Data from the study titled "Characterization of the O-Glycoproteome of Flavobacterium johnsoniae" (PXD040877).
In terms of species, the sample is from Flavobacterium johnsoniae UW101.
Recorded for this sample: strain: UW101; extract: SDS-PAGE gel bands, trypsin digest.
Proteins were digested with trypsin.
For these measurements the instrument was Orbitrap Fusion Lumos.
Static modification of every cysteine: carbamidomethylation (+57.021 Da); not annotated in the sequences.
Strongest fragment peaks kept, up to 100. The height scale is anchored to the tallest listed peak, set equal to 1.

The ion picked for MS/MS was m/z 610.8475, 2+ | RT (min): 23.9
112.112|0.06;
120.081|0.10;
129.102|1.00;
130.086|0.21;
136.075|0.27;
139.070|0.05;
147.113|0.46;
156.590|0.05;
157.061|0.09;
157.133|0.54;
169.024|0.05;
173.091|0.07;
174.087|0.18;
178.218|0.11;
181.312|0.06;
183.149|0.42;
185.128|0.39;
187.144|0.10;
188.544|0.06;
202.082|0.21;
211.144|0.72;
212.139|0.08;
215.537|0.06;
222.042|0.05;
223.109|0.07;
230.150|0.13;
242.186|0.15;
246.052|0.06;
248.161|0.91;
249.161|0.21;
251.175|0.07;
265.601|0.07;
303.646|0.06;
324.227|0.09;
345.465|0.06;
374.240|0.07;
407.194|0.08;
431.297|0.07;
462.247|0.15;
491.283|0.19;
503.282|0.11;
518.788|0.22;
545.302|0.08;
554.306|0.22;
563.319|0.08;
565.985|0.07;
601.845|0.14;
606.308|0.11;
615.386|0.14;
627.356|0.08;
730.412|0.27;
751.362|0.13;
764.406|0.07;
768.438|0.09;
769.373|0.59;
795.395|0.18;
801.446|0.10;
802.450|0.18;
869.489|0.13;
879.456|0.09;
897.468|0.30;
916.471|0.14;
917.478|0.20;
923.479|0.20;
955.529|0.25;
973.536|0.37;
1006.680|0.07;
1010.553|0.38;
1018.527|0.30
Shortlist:
1. (+26.02)-IALKYDKDTK (prob. 80%)
2. other (prob. 20%)
Measured neutral mass: 1219.680 Da
Fragment matches:
112.112	a1
129.102	y1-H2O
130.086	y1-NH3
136.075	imm. Y
147.113	y1
157.133	int. AL-CO
183.149	a2
185.128	int. AL
211.144	b2
230.150	y2-H2O
242.186	int. LK
248.161	y2
324.227	b3
407.194	int. KYD
491.283	y4
601.845	precursor-H2O²⁺
606.308	y5
615.386	b5
730.412	b6
751.362	y6-H2O
769.373	y6
879.456	y7-H2O
897.468	y7
955.529	b8-H2O
973.536	b8
1010.553	y8